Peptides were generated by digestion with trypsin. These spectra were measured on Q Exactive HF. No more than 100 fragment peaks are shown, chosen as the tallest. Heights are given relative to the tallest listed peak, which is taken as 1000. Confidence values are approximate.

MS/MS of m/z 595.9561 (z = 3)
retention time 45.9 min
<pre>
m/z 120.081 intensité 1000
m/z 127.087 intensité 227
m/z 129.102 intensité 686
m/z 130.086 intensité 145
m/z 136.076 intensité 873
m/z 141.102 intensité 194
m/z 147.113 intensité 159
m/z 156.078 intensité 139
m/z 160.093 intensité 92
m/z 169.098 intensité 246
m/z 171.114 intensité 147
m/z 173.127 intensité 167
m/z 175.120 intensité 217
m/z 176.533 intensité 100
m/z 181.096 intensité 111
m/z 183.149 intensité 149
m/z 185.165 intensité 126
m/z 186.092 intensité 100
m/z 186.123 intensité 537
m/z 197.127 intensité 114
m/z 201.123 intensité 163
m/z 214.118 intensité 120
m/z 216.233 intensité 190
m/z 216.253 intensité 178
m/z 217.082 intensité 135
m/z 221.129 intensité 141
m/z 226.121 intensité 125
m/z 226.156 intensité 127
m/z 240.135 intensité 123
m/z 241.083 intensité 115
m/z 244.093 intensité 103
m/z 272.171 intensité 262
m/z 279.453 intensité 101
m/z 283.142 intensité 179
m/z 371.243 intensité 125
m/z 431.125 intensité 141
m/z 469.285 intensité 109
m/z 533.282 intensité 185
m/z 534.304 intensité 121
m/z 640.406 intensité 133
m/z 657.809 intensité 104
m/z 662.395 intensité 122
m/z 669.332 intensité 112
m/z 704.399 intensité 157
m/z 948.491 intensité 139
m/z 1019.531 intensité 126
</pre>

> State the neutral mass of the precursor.
Result 1784.846 Da; calc: (m/z − 1.00728) × 3.

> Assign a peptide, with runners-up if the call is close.
NVYFNEANGDKYVPR [99%]

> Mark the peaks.
120.081 is immonium F | 136.076 is immonium Y | 186.123 is y(3)++ | 272.171 is y(2) | 175.120 is y(1) | 948.491 is y(8) | 1019.531 is y(9) | 371.243 is y(3) | 662.395 is y(5) | 534.304 is y(4) | 214.118 is b(2)

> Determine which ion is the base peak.
The peak at m/z 120.081 belongs to immonium F, i.e. the immonium ion of phenylalanine.

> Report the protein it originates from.
Tubulin beta chain (IFM46972_07774, A0A8H3P4N9, Aspergillus udagawae), residues 68 to 82 (other genes whose proteins hold it: 17).